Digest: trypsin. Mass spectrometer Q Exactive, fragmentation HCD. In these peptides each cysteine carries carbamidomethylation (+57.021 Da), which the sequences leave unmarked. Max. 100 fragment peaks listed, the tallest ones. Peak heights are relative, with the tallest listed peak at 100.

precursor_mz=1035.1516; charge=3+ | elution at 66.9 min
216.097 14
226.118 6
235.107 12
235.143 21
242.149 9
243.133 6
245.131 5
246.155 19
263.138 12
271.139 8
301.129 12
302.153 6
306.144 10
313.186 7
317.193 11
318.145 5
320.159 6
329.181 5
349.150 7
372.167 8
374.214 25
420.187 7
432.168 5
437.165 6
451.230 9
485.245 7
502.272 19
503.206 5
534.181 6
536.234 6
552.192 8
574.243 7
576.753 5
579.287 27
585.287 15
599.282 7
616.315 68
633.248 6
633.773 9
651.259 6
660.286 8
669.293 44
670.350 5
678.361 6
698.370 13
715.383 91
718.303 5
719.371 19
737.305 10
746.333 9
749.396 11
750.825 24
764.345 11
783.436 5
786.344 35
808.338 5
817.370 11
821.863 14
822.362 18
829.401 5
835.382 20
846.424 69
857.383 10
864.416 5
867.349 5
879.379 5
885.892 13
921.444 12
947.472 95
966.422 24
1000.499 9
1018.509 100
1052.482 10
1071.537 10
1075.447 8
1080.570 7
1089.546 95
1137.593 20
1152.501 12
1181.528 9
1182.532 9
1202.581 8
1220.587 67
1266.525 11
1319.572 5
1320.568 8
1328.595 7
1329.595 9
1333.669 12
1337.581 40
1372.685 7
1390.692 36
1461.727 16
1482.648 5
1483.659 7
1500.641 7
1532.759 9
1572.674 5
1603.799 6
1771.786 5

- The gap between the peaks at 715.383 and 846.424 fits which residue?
  The residue mass of methionine (M) is 131.040, which matches the gap of 131.041.

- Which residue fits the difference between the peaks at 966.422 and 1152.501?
  With a residue mass of 186.079, tryptophan (W) matches the gap of 186.079.

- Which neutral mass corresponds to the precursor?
  3102.433 Da, from (m/z − 1.00728) × 3.

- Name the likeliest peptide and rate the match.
  VYGTDDLAMWNAYAAAGLMAATMVNQGAAR
Assignment confidence: very strong

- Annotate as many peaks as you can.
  [(235.11, "internal AY"), (235.14, "a2"), (242.15, "internal AGL"), (245.13, "b2-H2O"), (246.16, "y2"), (263.14, "b2"), (271.14, "internal AAAG"), (301.13, "internal WN"), (302.15, "b3-H2O"), (306.14, "internal AYA"), (313.19, "internal AAGL"), (317.19, "y3"), (320.16, "b3"), (349.15, "internal NAY"), (372.17, "internal WNA"), (374.21, "y4"), (420.19, "internal NAYA"), (432.17, "internal MWN"), (437.17, "internal YGTD"), (485.25, "y5-NH3"), (502.27, "y5"), (503.21, "internal AMWN"), (536.23, "b5"), (616.32, "y6"), (633.25, "b6-H2O"), (651.26, "b6"), (715.38, "y7"), (746.33, "b7-H2O"), (764.35, "b7"), (817.37, "b8-H2O"), (829.40, "y8-NH3"), (835.38, "b8"), (846.42, "y8"), (947.47, "y9"), (966.42, "b9"), (1000.50, "y10-H2O"), (1018.51, "y10"), (1071.54, "y11-H2O"), (1089.55, "y11"), (1152.50, "b10"), (1202.58, "y12-H2O"), (1220.59, "y12"), (1319.57, "b12-H2O"), (1320.57, "b12-H2O iso1"), (1333.67, "y13"), (1337.58, "b12"), (1372.69, "y14-H2O"), (1390.69, "y14"), (1461.73, "y15"), (1500.64, "b13"), (1532.76, "y16"), (1603.80, "y17")]

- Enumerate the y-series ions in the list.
  y2, y3, y4, y5, y6, y7, y8, y9, y10, y11, y12, y13, y14, y15, y16 and y17.

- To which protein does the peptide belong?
  Methyl-coenzyme M reductase I subunit beta (mcrB, O27236, Methanothermobacter thermautotrophicus), residues 293 to 322.

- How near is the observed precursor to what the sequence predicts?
  Expected m/z 1035.1527; deviation -1.0 ppm.